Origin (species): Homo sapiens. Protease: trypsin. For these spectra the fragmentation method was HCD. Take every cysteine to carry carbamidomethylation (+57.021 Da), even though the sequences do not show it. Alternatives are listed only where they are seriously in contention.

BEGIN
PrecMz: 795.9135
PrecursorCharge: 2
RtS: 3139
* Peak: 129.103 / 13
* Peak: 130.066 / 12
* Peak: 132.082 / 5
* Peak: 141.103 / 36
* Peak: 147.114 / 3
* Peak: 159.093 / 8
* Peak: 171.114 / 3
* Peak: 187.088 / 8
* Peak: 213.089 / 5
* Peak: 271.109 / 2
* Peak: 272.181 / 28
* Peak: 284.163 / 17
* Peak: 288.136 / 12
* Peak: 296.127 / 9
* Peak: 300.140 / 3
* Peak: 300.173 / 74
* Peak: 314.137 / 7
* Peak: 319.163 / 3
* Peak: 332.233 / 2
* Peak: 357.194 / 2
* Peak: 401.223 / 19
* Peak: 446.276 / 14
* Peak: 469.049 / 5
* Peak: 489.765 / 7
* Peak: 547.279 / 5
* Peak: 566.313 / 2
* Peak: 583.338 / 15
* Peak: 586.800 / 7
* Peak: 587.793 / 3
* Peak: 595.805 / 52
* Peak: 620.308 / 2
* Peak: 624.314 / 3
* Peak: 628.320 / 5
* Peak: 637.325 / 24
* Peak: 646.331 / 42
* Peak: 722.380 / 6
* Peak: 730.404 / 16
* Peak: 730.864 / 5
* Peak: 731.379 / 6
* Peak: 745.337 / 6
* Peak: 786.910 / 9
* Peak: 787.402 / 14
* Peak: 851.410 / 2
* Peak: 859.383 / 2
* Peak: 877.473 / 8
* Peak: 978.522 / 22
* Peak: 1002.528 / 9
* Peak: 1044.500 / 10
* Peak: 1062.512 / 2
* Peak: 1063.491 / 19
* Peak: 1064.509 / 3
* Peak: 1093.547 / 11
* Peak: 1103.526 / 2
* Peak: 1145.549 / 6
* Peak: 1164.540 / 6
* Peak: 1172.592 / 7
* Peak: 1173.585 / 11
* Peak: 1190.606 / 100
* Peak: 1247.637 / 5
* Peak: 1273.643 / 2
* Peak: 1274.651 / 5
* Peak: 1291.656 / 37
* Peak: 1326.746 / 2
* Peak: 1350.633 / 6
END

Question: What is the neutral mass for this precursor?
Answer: 1589.812 Da, obtained as 2 × (m/z − 1.00728).

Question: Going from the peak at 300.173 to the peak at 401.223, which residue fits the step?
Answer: Between the peaks lies a gap of 101.050, matching threonine (T), for which the residue mass is 101.048.

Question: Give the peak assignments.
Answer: 147.114 y1 +K; 332.233 y3 +GK; 446.276 y4 +N; 583.338 y5 +H; 730.404 y6 +F; 877.473 y7 +F; 978.522 y8 +T; 489.765 y8^2; 1093.547 y9 +D; 547.279 y9^2; 1190.606 y10 +P; 595.805 y10^2; 1291.656 y11 +T; 646.331 y11^2; 300.173 b2 +IW; 401.223 b3 +T; 1145.549 b9; 129.103 y1-H2O; 566.313 y5-NH3; 357.194 y6-NH3^2; 1172.592 y10-H2O; 1173.585 y10-NH3; 586.800 y10-H2O^2; 1273.643 y11-H2O; 637.325 y11-H2O^2; 730.864 y12-NH3^2; 272.181 a2; 786.910 parent-H2O^2; 787.402 parent-NH3^2; 213.089 int(PD); 288.136 int(WT); 296.127 int(TPD-H2O); 314.137 int(TPD); 745.337 int(PDTFFH); 159.093 immonium W

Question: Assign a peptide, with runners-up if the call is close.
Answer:
1) IWTPDTFFHNGKK - 0.99

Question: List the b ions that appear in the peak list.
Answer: b2, b3 and b9.

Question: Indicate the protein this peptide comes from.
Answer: Gamma-aminobutyric acid receptor subunit alpha-1 (GABRA1, P14867), residues 121 to 133; the same sequence is also encoded elsewhere (other genes: 3).